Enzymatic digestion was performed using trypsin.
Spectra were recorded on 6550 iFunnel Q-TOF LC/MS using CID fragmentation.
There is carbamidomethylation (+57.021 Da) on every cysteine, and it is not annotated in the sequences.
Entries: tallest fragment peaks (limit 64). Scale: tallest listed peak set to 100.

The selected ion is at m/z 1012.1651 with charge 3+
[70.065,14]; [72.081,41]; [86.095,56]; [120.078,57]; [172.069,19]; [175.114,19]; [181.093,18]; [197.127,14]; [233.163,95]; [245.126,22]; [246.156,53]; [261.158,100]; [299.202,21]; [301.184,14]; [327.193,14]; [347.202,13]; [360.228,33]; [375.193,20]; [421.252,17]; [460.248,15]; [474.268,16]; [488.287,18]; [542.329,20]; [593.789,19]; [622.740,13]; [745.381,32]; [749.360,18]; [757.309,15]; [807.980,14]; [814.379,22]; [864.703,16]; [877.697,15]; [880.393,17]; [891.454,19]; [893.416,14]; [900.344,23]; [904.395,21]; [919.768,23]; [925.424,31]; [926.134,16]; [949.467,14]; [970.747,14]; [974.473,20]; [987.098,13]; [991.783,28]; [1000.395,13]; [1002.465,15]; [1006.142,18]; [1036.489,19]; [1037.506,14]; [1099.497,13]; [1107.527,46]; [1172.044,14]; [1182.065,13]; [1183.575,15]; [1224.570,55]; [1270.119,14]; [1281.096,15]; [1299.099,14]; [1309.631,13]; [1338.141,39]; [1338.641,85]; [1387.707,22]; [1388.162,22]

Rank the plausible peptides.
LFVGGLSFGTDDQSLKDAFSGFGEVVDAR - 99%

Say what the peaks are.
72.081 = V immonium, 86.095 = L/I immonium, 120.078 = F immonium, 181.093 = y3²⁺, 233.163 = a2, 246.156 = y2, 261.158 = b2, 360.228 = b3, 460.248 = y4, 474.268 = b5, 745.381 = y7, 749.360 = y14²⁺, 949.467 = y9, 1006.142 = prec-H2O³⁺, 1036.489 = y10, 1107.527 = y21²⁺, 1172.044 = y22-H2O²⁺, 1183.575 = y11, 1224.570 = y23²⁺, 1281.096 = y24²⁺, 1309.631 = y25²⁺, 1338.141 = y26²⁺, 1338.641 = y26²⁺ isotope

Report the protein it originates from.
Glycine-rich RNA-binding protein 2 (L484_002067, W9R7J8, Morus notabilis), residues 38 to 66.

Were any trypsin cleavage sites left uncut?
Yes; the enzyme missed 1, after K16.